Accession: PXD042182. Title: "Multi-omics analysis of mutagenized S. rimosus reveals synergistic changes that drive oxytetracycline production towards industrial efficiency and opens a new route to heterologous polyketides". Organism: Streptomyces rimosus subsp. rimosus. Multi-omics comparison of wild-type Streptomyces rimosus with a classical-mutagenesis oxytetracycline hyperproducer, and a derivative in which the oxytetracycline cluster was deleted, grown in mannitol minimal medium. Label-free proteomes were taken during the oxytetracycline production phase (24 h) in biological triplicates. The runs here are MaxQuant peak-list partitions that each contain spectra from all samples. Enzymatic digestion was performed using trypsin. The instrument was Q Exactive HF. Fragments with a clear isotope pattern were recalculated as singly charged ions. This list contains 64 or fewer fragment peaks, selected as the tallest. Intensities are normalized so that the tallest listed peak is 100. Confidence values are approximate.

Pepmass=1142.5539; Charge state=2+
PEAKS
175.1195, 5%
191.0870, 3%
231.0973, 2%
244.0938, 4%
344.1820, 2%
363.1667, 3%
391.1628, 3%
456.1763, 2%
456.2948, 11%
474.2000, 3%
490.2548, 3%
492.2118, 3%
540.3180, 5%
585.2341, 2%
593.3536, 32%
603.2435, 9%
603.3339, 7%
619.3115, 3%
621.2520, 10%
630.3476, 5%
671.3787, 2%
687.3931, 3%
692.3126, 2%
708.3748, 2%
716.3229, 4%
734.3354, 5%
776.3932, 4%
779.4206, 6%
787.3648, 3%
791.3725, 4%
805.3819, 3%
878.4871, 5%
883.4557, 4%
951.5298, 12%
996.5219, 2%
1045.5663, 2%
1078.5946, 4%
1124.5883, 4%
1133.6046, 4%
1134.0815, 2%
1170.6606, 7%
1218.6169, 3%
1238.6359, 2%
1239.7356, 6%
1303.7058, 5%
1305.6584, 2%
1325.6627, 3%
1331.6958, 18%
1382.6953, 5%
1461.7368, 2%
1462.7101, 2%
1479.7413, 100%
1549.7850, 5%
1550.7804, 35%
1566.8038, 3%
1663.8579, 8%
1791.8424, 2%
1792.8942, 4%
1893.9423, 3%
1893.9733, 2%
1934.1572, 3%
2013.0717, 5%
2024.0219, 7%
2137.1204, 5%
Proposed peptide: DAGFTEIAPGSC[Carbamidomethyl]TVVADHPALR
ID confidence: 99%
Calculated monoisotopic mass: 2283.0954 Da
Mass error: -0.9 ppm
Explained intensity: 68%
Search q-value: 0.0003
Protein match: peptidyl-tRNA hydrolase (SRIMR7_08650, A0ABY3YW45)
Residues: 224-245
Interpreted peaks: y1 175.1195, internal TE 231.0973, b3 244.0938, internal TEI 344.1820, a4 363.1667, b4 391.1628, y4 456.2948, b5-H2O 474.2000, b5 492.2118, y5 593.3536, b6-H2O 603.2435, b6 621.2520, y6 708.3748, b7-H2O 716.3229, b7 734.3354, y7 779.4206, b8-H2O 787.3648, b8 805.3819, y8 878.4871, y10 1078.5946, y11 1238.6359, y12 1325.6627, y13 1382.6953, y14-H2O 1461.7368, y14-NH3 1462.7101, y14 1479.7413, y15 1550.7804, y16 1663.8579, y17 1792.8942, y18 1893.9423, y19-NH3 2024.0219